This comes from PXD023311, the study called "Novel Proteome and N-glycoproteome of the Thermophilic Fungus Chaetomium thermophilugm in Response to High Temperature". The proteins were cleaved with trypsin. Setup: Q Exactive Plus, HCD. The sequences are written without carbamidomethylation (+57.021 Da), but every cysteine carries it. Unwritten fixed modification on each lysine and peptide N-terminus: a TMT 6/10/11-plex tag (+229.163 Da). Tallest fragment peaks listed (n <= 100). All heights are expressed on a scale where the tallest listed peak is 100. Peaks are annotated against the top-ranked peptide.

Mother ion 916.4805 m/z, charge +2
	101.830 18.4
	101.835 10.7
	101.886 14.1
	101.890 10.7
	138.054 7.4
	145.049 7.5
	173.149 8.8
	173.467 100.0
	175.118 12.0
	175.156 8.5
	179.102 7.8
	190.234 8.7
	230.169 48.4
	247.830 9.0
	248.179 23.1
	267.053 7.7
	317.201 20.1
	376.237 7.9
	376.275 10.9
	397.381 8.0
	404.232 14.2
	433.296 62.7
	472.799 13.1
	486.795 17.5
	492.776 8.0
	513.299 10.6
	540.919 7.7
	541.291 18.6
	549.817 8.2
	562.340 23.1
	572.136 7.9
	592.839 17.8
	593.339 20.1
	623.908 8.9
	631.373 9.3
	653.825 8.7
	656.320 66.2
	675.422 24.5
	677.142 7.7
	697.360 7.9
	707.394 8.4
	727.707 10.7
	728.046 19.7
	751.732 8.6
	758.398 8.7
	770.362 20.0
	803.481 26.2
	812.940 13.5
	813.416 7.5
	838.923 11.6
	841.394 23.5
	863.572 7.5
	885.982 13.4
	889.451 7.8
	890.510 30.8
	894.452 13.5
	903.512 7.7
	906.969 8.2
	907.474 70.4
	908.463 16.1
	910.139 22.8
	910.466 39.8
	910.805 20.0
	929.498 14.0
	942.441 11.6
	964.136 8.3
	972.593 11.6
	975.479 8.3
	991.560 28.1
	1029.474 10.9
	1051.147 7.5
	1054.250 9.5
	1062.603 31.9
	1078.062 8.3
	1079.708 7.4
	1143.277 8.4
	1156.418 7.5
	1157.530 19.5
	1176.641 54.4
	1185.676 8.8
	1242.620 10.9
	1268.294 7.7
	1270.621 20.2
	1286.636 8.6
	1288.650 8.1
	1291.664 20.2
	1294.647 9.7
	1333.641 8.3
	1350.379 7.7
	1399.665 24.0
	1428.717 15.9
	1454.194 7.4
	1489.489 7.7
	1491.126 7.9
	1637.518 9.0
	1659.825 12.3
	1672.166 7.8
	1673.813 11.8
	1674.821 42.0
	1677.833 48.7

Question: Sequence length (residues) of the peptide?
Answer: Its length is 14 residues.

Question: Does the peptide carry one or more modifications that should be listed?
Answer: No, none to report.

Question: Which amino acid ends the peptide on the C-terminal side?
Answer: Lysine, written K.

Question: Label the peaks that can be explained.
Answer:
mz,ion
230.169,whole tag
317.201,b1
376.237,a2
376.275,y1
404.232,b2
433.296,y2
513.299,a3
541.291,b3
562.340,y3
656.320,b4
675.422,y4
770.362,b5
803.481,y6
841.394,b6
890.510,y7
907.474,p-H2O++
942.441,b7
991.560,y8
1029.474,b8
1062.603,y9
1157.530,b10
1176.641,y10
1242.620,a11
1270.621,b11
1291.664,y11
1399.665,b12
1428.717,y12

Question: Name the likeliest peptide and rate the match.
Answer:
  SSHDNATSGAIEGK [almost certain, 99%]

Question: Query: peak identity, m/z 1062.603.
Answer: The signal at m/z 1062.603 corresponds to y9, namely the last 9 residues (ATSGAIEGK), charge 1+.